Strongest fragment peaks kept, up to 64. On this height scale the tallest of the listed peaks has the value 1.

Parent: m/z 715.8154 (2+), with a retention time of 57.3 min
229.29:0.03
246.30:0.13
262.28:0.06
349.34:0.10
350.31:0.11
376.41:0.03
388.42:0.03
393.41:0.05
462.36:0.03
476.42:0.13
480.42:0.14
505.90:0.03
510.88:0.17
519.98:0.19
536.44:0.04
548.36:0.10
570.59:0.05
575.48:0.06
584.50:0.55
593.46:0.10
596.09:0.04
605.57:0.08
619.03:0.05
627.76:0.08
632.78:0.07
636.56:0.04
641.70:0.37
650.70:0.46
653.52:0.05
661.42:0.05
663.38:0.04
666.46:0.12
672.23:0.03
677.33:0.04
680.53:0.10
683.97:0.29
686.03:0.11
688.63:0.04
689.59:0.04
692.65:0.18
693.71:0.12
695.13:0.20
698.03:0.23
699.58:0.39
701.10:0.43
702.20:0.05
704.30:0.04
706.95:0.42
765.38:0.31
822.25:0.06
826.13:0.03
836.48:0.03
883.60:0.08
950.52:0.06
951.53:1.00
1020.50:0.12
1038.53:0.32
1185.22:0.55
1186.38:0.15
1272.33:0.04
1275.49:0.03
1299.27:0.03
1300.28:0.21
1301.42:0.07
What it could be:
#1 [TMT6plex]-GTC[Carbamidomethyl]GC[Carbamidomethyl]GESFNI: 99%
PTMs: a TMT 6/10/11-plex tag on the N-terminus, carbamidomethylation on C3 and carbamidomethylation on C5
Calculated mass: 1429.6169 Da
Mass error: -0.4 ppm
Intensity explained: 31%
Backbone bonds with an ion: 6 of 10
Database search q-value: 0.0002
From protein: Iron-sulfur cluster assembly 1 homolog, mitochondrial (ISCA1, Q9BUE6)
Taxon: Homo sapiens
Precursor neutral mass: 1429.616 Da
Stretches of unproven order: G1-T2, G4-C5, G6-E7, N10-I11
Peak annotations: y2 at 246.30; y3 at 393.41; y4 at 480.42; y6 at 666.46; y8 at 883.60; b2 at 388.42; b3 at 548.36; b5 at 765.38; b7 at 951.53; b8 at 1038.53; y2-NH3 at 229.29; y3-NH3 at 376.41; y4-H2O at 462.36; b8-H2O at 1020.50; parent-H2O^2 at 706.95

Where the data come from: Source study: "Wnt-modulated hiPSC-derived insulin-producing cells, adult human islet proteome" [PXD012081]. The sample was prepared from Homo sapiens. Sample conditions: run type: fraction series; material: hiPSC-derived pancreatic endocrine cells and adult pancreatic islets (mixed in TMT pool); extract: basic pH reversed-phase peptide fraction. Protein digestion was performed with trypsin. Spectra were acquired by CID fragmentation; the instrument was Orbitrap Fusion. Fragments were measured at unit resolution, so match them within 0.5 m/z.